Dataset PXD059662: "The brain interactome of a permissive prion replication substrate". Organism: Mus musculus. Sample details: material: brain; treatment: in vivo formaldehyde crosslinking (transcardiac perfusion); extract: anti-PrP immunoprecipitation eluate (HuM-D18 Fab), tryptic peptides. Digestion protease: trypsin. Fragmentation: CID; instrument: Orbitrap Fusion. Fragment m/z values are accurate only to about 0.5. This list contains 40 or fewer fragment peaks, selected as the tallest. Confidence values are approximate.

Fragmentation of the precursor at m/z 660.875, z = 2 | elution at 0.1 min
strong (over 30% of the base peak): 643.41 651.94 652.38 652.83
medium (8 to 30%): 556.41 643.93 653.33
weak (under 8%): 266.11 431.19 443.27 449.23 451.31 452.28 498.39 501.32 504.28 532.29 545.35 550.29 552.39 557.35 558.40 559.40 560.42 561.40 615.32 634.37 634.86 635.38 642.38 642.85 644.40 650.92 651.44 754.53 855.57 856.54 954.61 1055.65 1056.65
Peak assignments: {"y1 +K[iTRAQ8plex]": 451.31, "y2 +T": 552.39, "y4 +TT": 754.53, "y5 +T": 855.57, "y7 +TV": 1055.65, "b2 +QH": 266.11, "b4-NH3": 449.23, "b5-NH3": 550.29, "b6-NH3": 651.44, "parent-H2O^2": 651.94, "y5 13C": 856.54, "y7 13C": 1056.65}
Peptide: QHTVTTTTK[iTRAQ8plex]
Assignment confidence: very high
Modifications: an iTRAQ 8-plex tag on K9
Chemical formula: C49[13C]7H97N16[15N]O19
Theoretical neutral mass: 1319.7352 Da
Matched intensity: 26%
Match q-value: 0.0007
From protein: Major prion protein (Prnp, P04925)
Position in protein: 185-193
Observed mass: 1319.735 Da
Order taken from the database: Q1-H2, T3-V4